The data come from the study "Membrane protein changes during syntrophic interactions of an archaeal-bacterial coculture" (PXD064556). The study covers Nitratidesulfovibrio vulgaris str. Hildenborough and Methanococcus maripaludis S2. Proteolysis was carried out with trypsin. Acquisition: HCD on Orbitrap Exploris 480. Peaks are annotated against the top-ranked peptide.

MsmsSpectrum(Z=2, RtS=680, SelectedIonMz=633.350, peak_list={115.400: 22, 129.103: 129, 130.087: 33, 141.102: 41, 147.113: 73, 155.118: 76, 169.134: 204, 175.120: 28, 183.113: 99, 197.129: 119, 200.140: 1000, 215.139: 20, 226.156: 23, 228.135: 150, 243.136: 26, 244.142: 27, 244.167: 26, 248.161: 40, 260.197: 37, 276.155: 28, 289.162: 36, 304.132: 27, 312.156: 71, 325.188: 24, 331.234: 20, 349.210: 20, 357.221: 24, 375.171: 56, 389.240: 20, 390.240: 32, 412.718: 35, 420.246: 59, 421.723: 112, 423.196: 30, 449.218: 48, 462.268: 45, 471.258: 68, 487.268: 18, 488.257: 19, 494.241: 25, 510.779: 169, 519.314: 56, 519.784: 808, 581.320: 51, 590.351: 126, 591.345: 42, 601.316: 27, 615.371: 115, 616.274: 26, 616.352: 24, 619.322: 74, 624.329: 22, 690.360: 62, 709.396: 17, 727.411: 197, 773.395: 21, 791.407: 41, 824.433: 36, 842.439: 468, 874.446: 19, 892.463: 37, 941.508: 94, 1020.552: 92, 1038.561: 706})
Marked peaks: 147.11 (y1+); 248.16 (y2+); 349.21 (y3+); 420.25 (y4+); 519.31 (y5+); 590.35 (y6+); 727.41 (y7+); 842.44 (y8+); 421.72 (y8++); 941.51 (y9+); 471.26 (y9++); 1038.56 (y10+); 519.78 (y10++); 228.14 (b2+); 325.19 (b3+); 129.10 (y1-H2O+); 130.09 (y1-NH3+); 709.40 (y7-H2O+); 824.43 (y8-H2O+); 412.72 (y8-H2O++); 1020.55 (y10-H2O+); 510.78 (y10-H2O++); 200.14 (a2+); 169.13 (PV-CO internal); 197.13 (PV internal); 312.16 (PVN(deam) internal); 449.22 (PVN(deam)H internal); 619.32 (PVN(deam)HAV internal)
Ranking:
- NIPVN(deam)HAVATTK (secure, 99%)
Mods: deamidation on N5
Molecular formula: C55H92N16O18
Calculated mass: 1264.6776 Da
Matched intensity: 80%
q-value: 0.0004
From protein: Methyl-coenzyme M reductase subunit beta (mcrB, Q6LWZ9)
Position in protein: 194-205
Species: Methanococcus maripaludis
Measured neutral mass: 1264.685 Da
Order not shown by the fragments: N1-I2